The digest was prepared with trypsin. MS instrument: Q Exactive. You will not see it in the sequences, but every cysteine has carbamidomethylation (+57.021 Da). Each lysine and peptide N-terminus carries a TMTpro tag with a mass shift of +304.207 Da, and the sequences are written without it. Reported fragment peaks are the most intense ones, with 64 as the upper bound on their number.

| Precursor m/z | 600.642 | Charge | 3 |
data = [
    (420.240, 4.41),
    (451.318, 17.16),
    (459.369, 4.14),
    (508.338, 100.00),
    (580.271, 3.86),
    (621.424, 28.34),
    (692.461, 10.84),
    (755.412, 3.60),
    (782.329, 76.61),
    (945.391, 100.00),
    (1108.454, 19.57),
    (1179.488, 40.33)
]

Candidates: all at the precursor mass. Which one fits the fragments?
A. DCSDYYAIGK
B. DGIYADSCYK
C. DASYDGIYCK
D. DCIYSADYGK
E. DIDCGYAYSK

A, DCSDYYAIGK. Count of matched b and y ions: 10 for A, 2 for B, 2 for C, 4 for D and 2 for E.

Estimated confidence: very strong
Assigned peaks: y2 = 508.34; b5 = 945.39; b4 = 782.33; b7 = 1179.49; y3 = 621.42; b6 = 1108.45; y1 = 451.32; y4 = 692.46; b1 = 420.24; b2 = 580.27